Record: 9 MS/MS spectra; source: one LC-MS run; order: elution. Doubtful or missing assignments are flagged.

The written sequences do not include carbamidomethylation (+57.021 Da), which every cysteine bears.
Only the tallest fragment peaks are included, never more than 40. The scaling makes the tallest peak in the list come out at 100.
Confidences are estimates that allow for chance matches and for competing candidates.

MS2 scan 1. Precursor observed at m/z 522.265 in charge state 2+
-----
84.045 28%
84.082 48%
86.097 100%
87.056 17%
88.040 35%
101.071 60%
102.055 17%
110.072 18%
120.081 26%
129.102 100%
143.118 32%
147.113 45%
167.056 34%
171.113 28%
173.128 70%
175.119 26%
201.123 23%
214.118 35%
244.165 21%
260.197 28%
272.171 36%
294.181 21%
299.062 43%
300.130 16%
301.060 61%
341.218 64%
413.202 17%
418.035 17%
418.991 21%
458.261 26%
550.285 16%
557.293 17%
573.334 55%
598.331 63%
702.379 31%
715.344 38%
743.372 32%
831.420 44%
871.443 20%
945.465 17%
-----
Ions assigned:
147.113  y1 +K
458.261  y4 +PDV
715.344  y6 +PC
201.123  b2 +SI
129.102  y1-H2O
413.202  y7-H2O^2
173.128  a2
84.045  Imm-Q-NH3
84.082  Imm-K-NH3
86.097  Imm-L/I
88.040  Imm-D
101.071  Imm-Q
Candidates:
#1 SIQPCPDVK, probability 0.70
Neutral mass: 1042.515 Da

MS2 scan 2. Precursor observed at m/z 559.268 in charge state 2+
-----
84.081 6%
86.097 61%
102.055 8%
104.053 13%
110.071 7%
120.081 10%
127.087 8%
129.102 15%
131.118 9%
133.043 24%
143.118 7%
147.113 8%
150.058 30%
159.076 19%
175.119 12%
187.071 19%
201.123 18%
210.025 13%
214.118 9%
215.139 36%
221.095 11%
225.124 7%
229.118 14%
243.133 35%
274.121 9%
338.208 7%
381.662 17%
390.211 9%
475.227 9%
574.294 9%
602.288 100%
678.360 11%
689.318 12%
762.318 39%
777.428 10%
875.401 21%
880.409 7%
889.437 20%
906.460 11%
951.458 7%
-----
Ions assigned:
175.119  y1 +R
390.211  y3 +NT
602.288  y5 +PD
762.318  y6 +C
381.662  y6^2
875.401  y7 +L
243.133  b2 +EL
225.124  b2-H2O
338.208  b3-H2O
102.055  a1
215.139  a2
274.121  internal LC
86.097  Imm-L/I
133.043  Imm-C(cam)
Candidates:
#1 ELLCPDNTR, probability 0.99
Chemical formula: C45H76N14O17S
Calculated mass: 1116.5234 Da
Explained intensity: 55%
Bonds covered: 5 of 8
Neutral mass: 1116.521 Da
Peptide ends: one end was not made by the enzyme

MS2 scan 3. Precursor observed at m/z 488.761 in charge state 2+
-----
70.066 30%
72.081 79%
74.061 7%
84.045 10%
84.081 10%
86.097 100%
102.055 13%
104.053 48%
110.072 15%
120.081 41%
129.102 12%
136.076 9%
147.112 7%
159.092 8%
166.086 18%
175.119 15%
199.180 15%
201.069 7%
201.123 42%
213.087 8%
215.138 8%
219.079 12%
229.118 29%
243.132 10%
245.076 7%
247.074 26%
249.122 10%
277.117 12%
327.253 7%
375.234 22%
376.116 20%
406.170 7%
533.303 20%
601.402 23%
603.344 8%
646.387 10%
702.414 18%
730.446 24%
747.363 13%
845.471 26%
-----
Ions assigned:
175.119  y1 +R
375.234  y3 +SI
601.402  y5 +II
730.446  y6 +E
845.471  y7 +D
247.074  b2 +MD
376.116  b3 +E
219.079  a2
84.045  Imm-E-H2O
86.097  Imm-L/I
102.055  Imm-E
104.053  Imm-M
Candidates:
#1 MDEIISIR, probability 0.99
Chemical formula: C41H73N11O14S
Calculated mass: 975.5059 Da
Explained intensity: 42%
Bonds covered: 5 of 7
Neutral mass: 975.507 Da
Peptide ends: one end was not made by the enzyme

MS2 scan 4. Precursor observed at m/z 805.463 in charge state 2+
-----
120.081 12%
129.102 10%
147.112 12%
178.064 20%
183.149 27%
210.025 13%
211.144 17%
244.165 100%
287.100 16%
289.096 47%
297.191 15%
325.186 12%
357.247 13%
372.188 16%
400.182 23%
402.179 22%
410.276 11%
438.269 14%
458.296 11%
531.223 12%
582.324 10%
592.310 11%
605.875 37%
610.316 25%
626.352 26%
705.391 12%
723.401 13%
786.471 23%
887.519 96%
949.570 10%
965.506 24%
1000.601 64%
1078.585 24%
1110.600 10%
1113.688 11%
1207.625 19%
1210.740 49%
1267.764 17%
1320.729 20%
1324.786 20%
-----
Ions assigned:
147.112  y1 +K
244.165  y2 +P
357.247  y3 +I
458.296  y4 +T
786.471  y7 +TQV
887.519  y8 +T
1000.601  y9 +I
1113.688  y10 +I
1210.740  y11 +P
605.875  y11^2
1267.764  y12 +G
1324.786  y13 +G
400.182  b5
610.316  b7 +PI
723.401  b8 +I
129.102  y1-H2O
592.310  b7-H2O
705.391  b8-H2O
372.188  a5
582.324  a7
183.149  internal PI-CO
211.144  internal PI
325.186  internal LGGP
Candidates:
#1 GDLGGPIITTQVTIPK, probability 0.99
Chemical formula: C72H124N18O23
Calculated mass: 1608.9087 Da
Explained intensity: 67%
Bonds covered: 11 of 15
Neutral mass: 1608.911 Da
Peptide ends: one end was not made by the enzyme

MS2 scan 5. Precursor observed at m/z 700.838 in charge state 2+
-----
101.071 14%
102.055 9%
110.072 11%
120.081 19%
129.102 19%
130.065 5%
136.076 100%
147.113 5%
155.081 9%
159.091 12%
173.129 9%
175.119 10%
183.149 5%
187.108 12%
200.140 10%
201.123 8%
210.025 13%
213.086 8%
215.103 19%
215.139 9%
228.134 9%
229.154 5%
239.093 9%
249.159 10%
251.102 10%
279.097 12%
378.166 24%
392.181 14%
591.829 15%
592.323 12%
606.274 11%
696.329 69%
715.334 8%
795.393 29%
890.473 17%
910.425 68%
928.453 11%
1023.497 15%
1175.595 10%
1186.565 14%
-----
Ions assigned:
175.119  y1 +R
696.329  y6
795.393  y7 +V
910.425  y8 +D
1023.497  y9 +L
1186.565  y10 +Y
215.103  b2 +VD
378.166  b3 +Y
606.274  b5 +LD
187.108  a2
251.102  internal DY-CO
279.097  internal DY
392.181  internal DYL
120.081  Imm-F
136.076  Imm-Y
Candidates:
#1 VDYLDVGFDTTR, probability 0.99
Chemical formula: C62H93N15O22
Calculated mass: 1399.6620 Da
Explained intensity: 63%
Bonds covered: 6 of 11
Neutral mass: 1399.661 Da
Peptide ends: one end was not made by the enzyme

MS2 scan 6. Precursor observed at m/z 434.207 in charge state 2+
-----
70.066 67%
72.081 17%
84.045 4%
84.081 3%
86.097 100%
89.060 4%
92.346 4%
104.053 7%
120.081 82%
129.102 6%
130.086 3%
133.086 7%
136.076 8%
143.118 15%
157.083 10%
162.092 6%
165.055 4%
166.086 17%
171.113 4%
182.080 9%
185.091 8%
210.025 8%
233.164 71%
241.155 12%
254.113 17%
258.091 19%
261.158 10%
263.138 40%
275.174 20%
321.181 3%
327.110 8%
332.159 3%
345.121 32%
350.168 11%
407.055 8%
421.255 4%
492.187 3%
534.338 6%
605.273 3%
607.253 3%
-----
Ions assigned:
166.086  y1 +F
263.138  y2 +P
350.168  y3 +S
607.253  y5 +PC
261.158  b2 +FI
605.273  b5 +PCS
332.159  y3-H2O
492.187  y4-H2O
233.164  a2
185.091  internal SP
258.091  internal PC
327.110  internal PCS-H2O
345.121  internal PCS
70.066  Imm-P
86.097  Imm-L/I
120.081  Imm-F
Candidates:
#1 FIPCSPF, probability 0.90
Chemical formula: C42H58N8O10S
Calculated mass: 866.3997 Da
Explained intensity: 72%
Bonds covered: 4 of 6
Neutral mass: 866.399 Da
Peptide ends: one end was not made by the enzyme

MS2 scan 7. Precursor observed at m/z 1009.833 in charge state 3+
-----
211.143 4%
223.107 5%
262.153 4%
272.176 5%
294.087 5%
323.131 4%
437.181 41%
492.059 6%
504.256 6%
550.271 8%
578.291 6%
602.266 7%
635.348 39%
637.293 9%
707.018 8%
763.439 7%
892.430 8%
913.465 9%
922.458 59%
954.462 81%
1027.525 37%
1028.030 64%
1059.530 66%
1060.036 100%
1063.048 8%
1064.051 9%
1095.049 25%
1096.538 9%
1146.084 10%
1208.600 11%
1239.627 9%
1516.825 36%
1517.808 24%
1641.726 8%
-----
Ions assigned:
262.153  y2 +SR
635.348  y5 +PYI
763.439  y6 +K
1516.825  y13
954.462  y16^2 +PM[+15.9949]M[+15.9949]
1059.530  y18^2 +PL
1095.049  y19^2 +A
1239.627  y22^2 +STT
437.181  b3 +SYW
550.271  b4 +L
637.293  b5 +S
922.458  y16-CH4SO^2
1027.525  y18-CH4SO^2
1063.048  y19-CH4SO^2
892.430  b8-H2O
223.107  a2
211.143  internal PL
602.266  internal PLPM[+15.9949]M[+15.9949]
1028.030  y18-CH4SO^2 M+1
1060.036  y18^2 M+1
Candidates:
#1 SYWLSTTAPLPM[+15.9949]M[+15.9949]PVAEDEIKPYISR, probability 0.15
#2 SYWLSTTAPLPM[+15.9949]MP[+15.9949]VAEDEIKPYISR, probability 0.05
#3 SYWLSTTAPLP[+15.9949]M[+15.9949]MPVAEDEIKPYISR, probability 0.05
#4 SYWLSTTAPLP[+15.9949]MM[+15.9949]PVAEDEIKPYISR, probability 0.05
These differ only in where the modification sits.
Neutral mass: 3026.477 Da

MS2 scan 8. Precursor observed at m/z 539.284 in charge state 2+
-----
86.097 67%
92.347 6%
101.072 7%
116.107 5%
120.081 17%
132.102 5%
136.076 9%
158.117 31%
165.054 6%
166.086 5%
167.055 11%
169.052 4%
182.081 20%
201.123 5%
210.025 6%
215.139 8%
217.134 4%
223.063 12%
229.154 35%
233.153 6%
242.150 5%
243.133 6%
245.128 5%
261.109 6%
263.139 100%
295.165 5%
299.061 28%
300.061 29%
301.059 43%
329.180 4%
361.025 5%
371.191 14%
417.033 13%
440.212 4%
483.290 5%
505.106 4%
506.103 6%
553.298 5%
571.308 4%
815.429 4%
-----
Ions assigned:
166.086  y1 +F
263.139  y2 +P
243.133  b2 +IE
371.191  b3 +Q
571.308  b5 +LS
815.429  b7 +PF
245.128  y2-H2O
553.298  b5-H2O
215.139  a2
201.123  internal LS
242.150  internal QL
329.180  internal QLS
86.097  Imm-L/I
101.072  Imm-Q
120.081  Imm-F
Candidates:
#1 IEQLSPFPF, probability 0.50
#2 LEQISPFPF, probability 0.50
The sequence fits with Ile and with Leu.
Neutral mass: 1076.553 Da

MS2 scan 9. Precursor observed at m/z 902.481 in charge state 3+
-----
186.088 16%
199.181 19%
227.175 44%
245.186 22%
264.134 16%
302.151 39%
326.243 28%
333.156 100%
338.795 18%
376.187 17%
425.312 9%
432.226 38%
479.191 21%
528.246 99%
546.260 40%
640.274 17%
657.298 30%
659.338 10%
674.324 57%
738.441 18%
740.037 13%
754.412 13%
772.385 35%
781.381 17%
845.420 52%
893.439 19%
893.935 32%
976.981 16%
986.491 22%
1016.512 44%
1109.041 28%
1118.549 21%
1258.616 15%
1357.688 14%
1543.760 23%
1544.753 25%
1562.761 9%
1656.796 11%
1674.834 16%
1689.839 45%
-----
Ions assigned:
245.186  y2 +LL
186.088  b2 +NA
333.156  b3 +F
432.226  b4 +V
546.260  b5 +N
674.324  b6 +Q
1689.839  b16
845.420  b16^2
893.935  b17^2 +P
227.175  y2-H2O
657.298  b6-NH3
976.981  b19-H2O^2
1109.041  b21-H2O^2
659.338  internal PPSYTI
Candidates:
#1 NAFVNQPTADLHPNGLPPSYTIILL, probability 0.90
Chemical formula: C125H193N31O36
Calculated mass: 2704.4225 Da
Explained intensity: 47%
Bonds covered: 8 of 24
Neutral mass: 2704.421 Da
Peptide ends: one end was not made by the enzyme

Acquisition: The sample was prepared from Homo sapiens. Sample details: material: nasal mucosa tissue; clinical group: chronic rhinosinusitis. The proteins were cleaved with trypsin. The measurements used Q Exactive HF as the mass spectrometer and HCD for fragmentation.